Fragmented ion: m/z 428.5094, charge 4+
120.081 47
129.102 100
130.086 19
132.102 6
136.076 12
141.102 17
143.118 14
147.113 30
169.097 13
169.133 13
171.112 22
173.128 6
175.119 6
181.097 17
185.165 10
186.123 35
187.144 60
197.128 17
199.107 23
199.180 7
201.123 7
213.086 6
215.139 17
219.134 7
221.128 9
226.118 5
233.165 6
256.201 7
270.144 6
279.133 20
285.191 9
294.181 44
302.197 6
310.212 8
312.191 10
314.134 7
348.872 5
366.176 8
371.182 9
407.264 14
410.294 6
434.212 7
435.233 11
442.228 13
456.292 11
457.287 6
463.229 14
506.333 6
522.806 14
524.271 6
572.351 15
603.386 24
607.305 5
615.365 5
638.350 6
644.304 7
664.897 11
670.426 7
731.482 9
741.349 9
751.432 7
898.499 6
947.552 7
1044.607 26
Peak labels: 120.081 [imm(F)], 129.102 [y1-H2O], 130.086 [y1-NH3], 141.102 [a2], 147.113 [y1], 169.097 [b2], 270.144 [b3], 285.191 [internal VGK], 294.181 [y2], 302.197 [y5^2], 310.212 [internal PVL], 312.191 [internal PTI], 314.134 [internal PTD], 348.872 [y9^3], 407.264 [y3], 442.228 [internal KPTD], 506.333 [y4], 522.806 [y9^2], 603.386 [y5], 615.365 [y11^2], 638.350 [internal PTDKPV], 664.897 [y12^2], 731.482 [y6], 947.552 [y8], 1044.607 [y9]
Candidate: APTIVGKPTDKPVLFK
Confidence: 0.99
Next best: none
Modified residues: none
Explained intensity: 49%
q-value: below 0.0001
Protein match: Dolichyl-diphosphooligosaccharide--protein glycosyltransferase 48 kDa subunit (ddost, Q6NYS8)

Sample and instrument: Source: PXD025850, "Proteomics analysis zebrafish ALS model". This sample is of Danio rerio origin. Sample conditions: material: whole larvae; time: 6 days post fertilization. The enzyme used for digestion was trypsin. Note that the instrument was Q Exactive.